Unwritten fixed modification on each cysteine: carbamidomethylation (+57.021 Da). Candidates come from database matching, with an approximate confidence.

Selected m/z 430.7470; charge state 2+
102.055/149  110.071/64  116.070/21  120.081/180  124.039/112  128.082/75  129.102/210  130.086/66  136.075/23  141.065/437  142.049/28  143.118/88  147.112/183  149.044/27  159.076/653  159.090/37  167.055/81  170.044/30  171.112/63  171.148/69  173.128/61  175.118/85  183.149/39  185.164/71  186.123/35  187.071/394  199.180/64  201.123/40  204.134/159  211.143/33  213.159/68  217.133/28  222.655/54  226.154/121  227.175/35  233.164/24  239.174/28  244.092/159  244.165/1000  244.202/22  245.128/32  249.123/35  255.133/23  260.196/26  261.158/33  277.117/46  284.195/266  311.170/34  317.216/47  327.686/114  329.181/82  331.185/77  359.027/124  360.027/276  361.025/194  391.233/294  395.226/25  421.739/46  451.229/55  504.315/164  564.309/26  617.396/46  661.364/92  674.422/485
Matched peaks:
y1 +K	147.112
y2 +P	244.165
y3 +F	391.233
y4 +L	504.315
y5 +L	617.396
y6 +G	674.422
b2 +GE	187.071
b3 +G	244.092
y1-H2O	129.102
y1-NH3	130.086
y2-H2O	226.154
a2	159.076
precursor-H2O²⁺	421.739
GL-CO internal	143.118
GL internal	171.112
LL-CO internal	199.180
FP-CO internal	217.133
LL internal	227.175
LF-CO internal	233.164
FP internal	245.128
LF internal	261.158
GLL internal	284.195
immonium E	102.055
immonium F	120.081
Assignment: GEGLLFPK
Certainty: secure
Mods: none; Elemental formula: C41H65N9O11; Calculated mass: 859.4804 Da; Error: -1.1 ppm; Backbone bonds with an ion: 6 of 7; Measured neutral mass: 859.479 Da; Order taken from the database: G1-E2

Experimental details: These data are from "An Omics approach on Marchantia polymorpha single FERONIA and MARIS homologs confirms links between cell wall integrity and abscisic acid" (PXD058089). Taxon: Marchantia polymorpha. Sample conditions: run type: fraction series; material: thallus with rhizoids; pooled conditions: Tak-1, Tak-2, Mpfer-1, Mpmri-1; extract: strong cation exchange fractionation; fraction: SCX fraction 8. Cleaved with trypsin. For these measurements the instrument was Q Exactive Plus and fragmentation was done by HCD.